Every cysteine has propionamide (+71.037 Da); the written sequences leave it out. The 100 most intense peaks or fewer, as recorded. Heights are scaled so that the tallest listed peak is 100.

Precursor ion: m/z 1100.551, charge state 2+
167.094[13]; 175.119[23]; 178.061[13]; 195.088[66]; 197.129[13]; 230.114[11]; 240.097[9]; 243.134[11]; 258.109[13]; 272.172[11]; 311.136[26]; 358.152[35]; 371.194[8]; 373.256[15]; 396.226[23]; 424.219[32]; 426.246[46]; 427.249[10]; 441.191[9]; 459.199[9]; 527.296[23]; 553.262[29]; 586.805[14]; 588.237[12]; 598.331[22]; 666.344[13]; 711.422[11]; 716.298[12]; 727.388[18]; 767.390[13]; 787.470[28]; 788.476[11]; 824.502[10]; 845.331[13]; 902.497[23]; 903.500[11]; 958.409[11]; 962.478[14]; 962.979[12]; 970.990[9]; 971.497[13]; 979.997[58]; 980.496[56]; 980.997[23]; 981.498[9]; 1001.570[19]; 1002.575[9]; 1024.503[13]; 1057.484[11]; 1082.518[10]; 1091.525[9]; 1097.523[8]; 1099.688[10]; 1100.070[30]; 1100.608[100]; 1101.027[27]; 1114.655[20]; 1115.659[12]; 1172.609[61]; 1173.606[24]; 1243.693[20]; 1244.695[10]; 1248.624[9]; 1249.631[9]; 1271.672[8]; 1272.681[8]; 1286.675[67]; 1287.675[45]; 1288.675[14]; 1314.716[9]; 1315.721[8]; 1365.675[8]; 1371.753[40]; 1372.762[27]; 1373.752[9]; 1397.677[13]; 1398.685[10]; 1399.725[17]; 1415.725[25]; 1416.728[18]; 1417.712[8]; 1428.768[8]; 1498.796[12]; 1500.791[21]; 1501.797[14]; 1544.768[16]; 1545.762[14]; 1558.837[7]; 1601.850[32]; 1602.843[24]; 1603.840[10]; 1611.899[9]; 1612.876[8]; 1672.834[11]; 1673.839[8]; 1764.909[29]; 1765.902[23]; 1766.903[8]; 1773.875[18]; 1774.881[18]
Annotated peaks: y1 = 175.12, y2 = 272.17, y4 = 426.25, y4 isotope = 427.25, y5 = 527.30, y11-NH3++ = 586.81, y6 = 598.33, y7 = 711.42, b7-H2O = 767.39, y8 = 824.50, y11-NH3 = 1172.61, y11-NH3 isotope = 1173.61, y12 = 1286.68, y12 isotope = 1287.68, y12 2nd isotope = 1288.68, y13 = 1415.73, y13 isotope = 1416.73, y14 = 1544.77, y14 isotope = 1545.76, y15 = 1672.83, y15 isotope = 1673.84, y16 = 1773.88, y16 isotope = 1774.88
Call: AIELTQEEPYSDIIATPGPR (90%)
Theoretical neutral mass: 2199.1059 Da; Intensity explained: 28%; Bond coverage: 12 of 19; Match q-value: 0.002; Source protein: Double-strand-break repair protein rad21 homolog (RAD21, O60216); Location: 608-627; Protein's organism: Homo sapiens; Cleavage: one end was not made by the enzyme

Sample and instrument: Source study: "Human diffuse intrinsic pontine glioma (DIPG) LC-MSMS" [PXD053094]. The origin of the sample is Homo sapiens. Experimental condition: material: anti-Flag immunoprecipitate from whole-cell lysate; extract: Flag affinity pull-down, SDS-PAGE gel bands. The protein sample was treated with trypsin for digestion. The instrument in this experiment was Q Exactive HF; ions were fragmented by HCD.